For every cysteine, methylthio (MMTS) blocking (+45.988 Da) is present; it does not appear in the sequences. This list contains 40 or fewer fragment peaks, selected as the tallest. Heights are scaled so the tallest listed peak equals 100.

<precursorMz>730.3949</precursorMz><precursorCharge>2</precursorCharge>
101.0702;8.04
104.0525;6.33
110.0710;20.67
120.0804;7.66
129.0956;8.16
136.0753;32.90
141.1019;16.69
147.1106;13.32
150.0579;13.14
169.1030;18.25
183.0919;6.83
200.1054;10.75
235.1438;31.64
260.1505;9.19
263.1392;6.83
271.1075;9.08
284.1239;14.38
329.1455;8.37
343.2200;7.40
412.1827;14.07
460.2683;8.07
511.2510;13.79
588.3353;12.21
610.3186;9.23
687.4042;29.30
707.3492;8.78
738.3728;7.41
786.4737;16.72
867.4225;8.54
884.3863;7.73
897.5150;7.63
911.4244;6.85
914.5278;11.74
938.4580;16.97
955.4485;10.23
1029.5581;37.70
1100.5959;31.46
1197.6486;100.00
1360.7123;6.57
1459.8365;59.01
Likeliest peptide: VYPADQVVQEAIK
Probability: 0.99
Formula: C66H106N16O21
Observed mass: 1458.775 Da
Marked peaks: 147.1106 = y1, 588.3353 = y5, 687.4042 = y6, 786.4737 = y7, 914.5278 = y8, 1029.5581 = y9, 1100.5959 = y10, 1197.6486 = y11, 1360.7123 = y12, 263.1392 = b2, 235.1438 = a2, 284.1239 = internal-PAD, 329.1455 = internal-QEA, 412.1827 = internal-PADQ, 511.2510 = internal-PADQV, 610.3186 = internal-PADQVV, 101.0702 = immonium Q, 136.0753 = immonium Y

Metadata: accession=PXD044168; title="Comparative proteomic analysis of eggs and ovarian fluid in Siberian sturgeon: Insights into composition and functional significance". Material from Acipenser baerii was analysed. Comparative proteomic study of eggs and ovarian fluid collected from the same five hormonally stimulated Siberian sturgeon females in the spawning season. The aim was to characterise the protein composition of both materials and identify differentially abundant proteins and their functions. The peptides result from digestion with trypsin. The mass spectrometer was Orbitrap Exploris 480.